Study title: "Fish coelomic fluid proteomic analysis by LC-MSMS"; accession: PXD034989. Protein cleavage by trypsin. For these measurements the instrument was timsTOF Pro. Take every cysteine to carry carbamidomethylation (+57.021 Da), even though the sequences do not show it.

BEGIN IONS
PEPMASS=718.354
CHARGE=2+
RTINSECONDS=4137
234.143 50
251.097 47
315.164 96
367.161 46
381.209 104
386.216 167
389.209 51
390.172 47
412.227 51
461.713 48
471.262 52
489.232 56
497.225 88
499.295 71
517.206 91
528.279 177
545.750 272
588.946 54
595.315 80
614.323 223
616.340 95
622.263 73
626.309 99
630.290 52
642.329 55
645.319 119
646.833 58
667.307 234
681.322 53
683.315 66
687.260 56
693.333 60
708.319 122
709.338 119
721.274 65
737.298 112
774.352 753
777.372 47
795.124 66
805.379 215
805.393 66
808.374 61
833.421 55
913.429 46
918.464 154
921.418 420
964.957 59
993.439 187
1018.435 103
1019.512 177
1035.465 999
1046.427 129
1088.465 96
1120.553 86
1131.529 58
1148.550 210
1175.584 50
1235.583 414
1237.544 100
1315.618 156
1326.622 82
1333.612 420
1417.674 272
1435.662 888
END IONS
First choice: SISLNFCDLNPR
Confidence: 0.99
Modifications: only the fixed ones
Formula: C61H98N18O20S
Monoisotopic mass: 1434.6925 Da
Observed mass: 1434.693 Da
Order taken from the database: S1-I2, N10-R12
Peak annotations:
- 386.216: y3
- 499.295: y4
- 614.323: y5
- 774.352: y6
- 921.418: y7
- 1035.465: y8
- 1148.550: y9
- 1235.583: y10
- 1018.435: y8-NH3
- 1131.529: y9-NH3
- 645.319: b6-NH3
- 709.338: precursor-H2O^2
- 315.164: SLN internal
Likely co-fragmented peptide: TPGCTLYNFFSK [z=2] - y2 234.143, y3 381.209, b5 517.206, y4 528.279, b6 630.290, y7 918.464, y8 1019.512, y11 1333.612